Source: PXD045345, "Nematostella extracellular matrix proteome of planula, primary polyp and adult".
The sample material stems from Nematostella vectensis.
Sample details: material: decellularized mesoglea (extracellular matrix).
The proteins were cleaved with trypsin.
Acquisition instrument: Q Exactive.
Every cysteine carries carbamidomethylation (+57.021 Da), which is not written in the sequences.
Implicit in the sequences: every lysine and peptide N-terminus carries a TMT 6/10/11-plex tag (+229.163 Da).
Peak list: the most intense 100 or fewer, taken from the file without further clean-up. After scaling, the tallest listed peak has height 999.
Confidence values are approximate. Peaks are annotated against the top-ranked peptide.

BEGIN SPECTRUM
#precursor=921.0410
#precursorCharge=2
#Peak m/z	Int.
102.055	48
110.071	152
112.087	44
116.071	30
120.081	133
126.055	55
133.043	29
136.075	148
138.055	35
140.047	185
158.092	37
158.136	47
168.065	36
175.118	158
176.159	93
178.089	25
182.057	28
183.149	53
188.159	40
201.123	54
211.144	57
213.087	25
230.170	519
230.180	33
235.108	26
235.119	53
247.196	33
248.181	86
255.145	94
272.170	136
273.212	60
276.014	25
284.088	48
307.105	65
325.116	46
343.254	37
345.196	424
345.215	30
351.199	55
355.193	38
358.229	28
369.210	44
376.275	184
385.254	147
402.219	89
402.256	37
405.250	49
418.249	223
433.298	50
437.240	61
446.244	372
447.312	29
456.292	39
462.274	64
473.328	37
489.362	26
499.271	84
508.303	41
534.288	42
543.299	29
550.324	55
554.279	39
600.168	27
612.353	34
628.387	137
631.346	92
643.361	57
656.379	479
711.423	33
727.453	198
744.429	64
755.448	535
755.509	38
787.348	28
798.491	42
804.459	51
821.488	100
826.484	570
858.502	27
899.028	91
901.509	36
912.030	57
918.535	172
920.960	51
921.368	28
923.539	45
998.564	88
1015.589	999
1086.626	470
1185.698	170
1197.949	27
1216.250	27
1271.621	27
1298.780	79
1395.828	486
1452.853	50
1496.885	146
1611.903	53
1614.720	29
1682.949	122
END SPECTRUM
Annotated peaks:
ion	m/z
y1 +R	175.12
y2 +P	272.17
y3 +I	385.25
y7	821.49
y8 +P	918.54
y9 +P	1015.59
y9^2+	508.30
y10 +A	1086.63
y11 +V	1185.70
y12 +L	1298.78
y13 +P	1395.83
y14 +T	1496.89
b1 +D	345.20
b2 +T	446.24
b3 +P	543.30
b4 +L	656.38
b5 +V	755.45
b6 +A	826.48
b7 +P	923.54
y1-17	158.09
y2-17	255.15
y7-17	804.46
y8-17	901.51
y9-17	998.56
a2	418.25
a4	628.39
a5	727.45
a6	798.49
parent-18^2+	912.03
PL-28 internal	183.15
PL internal	211.14
PPPI internal	405.25
PPIE internal	437.24
PPPIE internal	534.29
PPIEI internal	550.32
PPPPIE internal	631.35
imm(E)	102.06
imm(R-17)	112.09
tag ion	230.17
Candidates:
  DTPLVAPPPPIEIPR (confident)
Mods: only the fixed ones; Monoisotopic mass: 1840.0661 Da; Precursor mass error: +0.7 ppm; Intensity explained: 69%; Backbone bonds with an ion: 11 of 14; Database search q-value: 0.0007; Source protein: Calpain catalytic domain-containing protein (NEMVEDRAFT_v1g241226, A7RWT3); Protein's organism: Nematostella vectensis; Stretches of unproven order: P9-E12